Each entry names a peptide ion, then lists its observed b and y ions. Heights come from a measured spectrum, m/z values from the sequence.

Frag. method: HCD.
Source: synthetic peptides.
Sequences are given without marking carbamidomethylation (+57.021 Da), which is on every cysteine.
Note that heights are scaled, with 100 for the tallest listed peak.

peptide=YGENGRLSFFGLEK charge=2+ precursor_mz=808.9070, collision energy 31
147.113[100.0%] [y1], 276.155[83.3%] [y2], 389.239[16.7%] [y3],
446.261[50.0%] [y4], 593.329[33.3%] [y5], 614.791[16.7%] [b11(2+)],
634.343[33.3%] [y11(2+)], 677.300[16.7%] [b6], 727.375[33.3%] [y13(2+)],
1024.485[33.3%] [b9], 1171.553[50.0%] [b10], 1228.575[66.7%] [b11],
1341.659[50.0%] [b12], 1470.701[50.0%] [b13]

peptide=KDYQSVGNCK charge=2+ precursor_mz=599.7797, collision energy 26
147.113[23.0%] [y1], 244.129[23.0%] [b2], 307.143[18.0%] [y2],
407.193[7.0%] [b3], 478.208[41.0%] [y4], 535.251[7.0%] [b4],
664.308[43.0%] [y6], 721.352[20.0%] [b6], 792.367[22.0%] [y7],
892.416[8.0%] [b8], 955.430[58.0%] [y8], 1052.447[7.0%] [b9],
1070.457[100.0%] [y9]

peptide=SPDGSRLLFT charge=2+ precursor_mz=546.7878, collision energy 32
120.066[28.0%] [y1], 185.092[27.0%] [b2], 267.134[39.0%] [y2],
300.119[15.0%] [b3], 300.640[3.0%] [b6(2+)], 357.140[2.0%] [b4],
357.182[14.0%] [b7(2+)], 413.725[23.0%] [b8(2+)], 487.259[11.0%] [b9(2+)],
503.272[60.0%] [y9(2+)], 600.274[8.0%] [b6], 649.403[5.0%] [y5],
713.358[24.0%] [b7], 736.435[9.0%] [y6], 793.457[58.0%] [y7],
826.442[80.0%] [b8], 908.484[100.0%] [y8], 973.510[24.0%] [b9],
1005.536[6.0%] [y9]

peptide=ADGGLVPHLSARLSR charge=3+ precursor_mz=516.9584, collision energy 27
187.071[9.0%] [b2], 244.093[2.0%] [b3], 301.114[3.0%] [b4],
414.198[5.0%] [b5], 470.278[2.0%] [y8(2+)], 513.267[3.0%] [b6],
518.804[100.0%] [y9(2+)], 568.338[33.0%] [y10(2+)], 624.880[8.0%] [y11(2+)],
653.391[7.0%] [y12(2+)], 681.902[39.0%] [y13(2+)], 739.415[9.0%] [y14(2+)]

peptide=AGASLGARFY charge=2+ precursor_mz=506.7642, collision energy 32
129.066[17.0%] [b2], 200.103[12.0%] [b3], 287.135[8.0%] [b4],
363.700[2.0%] [y6(2+)], 400.219[2.0%] [b5], 485.251[9.0%] [y3],
556.288[12.0%] [y4], 613.309[100.0%] [y5], 726.393[26.0%] [y6],
813.425[26.0%] [y7], 884.462[5.0%] [y8], 941.484[4.0%] [y9]

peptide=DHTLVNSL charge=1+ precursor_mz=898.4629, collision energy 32
219.134[3.0%] [y2], 253.093[82.0%] [b2], 333.177[7.0%] [y3],
354.141[100.0%] [b3], 467.225[72.0%] [b4], 566.293[55.0%] [b5],
680.336[13.0%] [b6], 767.368[11.0%] [b7]

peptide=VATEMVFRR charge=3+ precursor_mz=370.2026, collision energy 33
171.113[23.0%] [b2], 175.119[85.0%] [y1], 239.648[3.0%] [y3(2+)],
289.182[3.0%] [y4(2+)], 354.702[36.0%] [y5(2+)], 419.224[23.0%] [y6(2+)],
469.747[85.0%] [y7(2+)], 478.288[9.0%] [y3], 505.266[100.0%] [y8(2+)],
577.357[8.0%] [y4], 708.397[10.0%] [y5], 837.440[7.0%] [y6]

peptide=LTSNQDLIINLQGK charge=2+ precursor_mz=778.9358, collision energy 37
147.113[30.0%] [y1], 204.134[67.0%] [y2], 215.139[36.0%] [b2],
332.193[49.0%] [y3], 445.277[44.0%] [y4], 559.320[86.0%] [y5],
659.299[10.0%] [b6], 672.404[100.0%] [y6], 785.488[58.0%] [y7],
898.572[17.0%] [y8], 1013.599[29.0%] [y9]

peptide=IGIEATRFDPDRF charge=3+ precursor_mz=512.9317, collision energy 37
171.113[15.3%] [b2], 322.187[4.1%] [y2], 527.259[3.1%] [y8(2+)],
534.267[14.3%] [y4], 562.778[30.6%] [y9(2+)], 627.299[24.5%] [y10(2+)],
649.294[12.2%] [y5], 683.841[15.3%] [y11(2+)], 712.352[100.0%] [y12(2+)]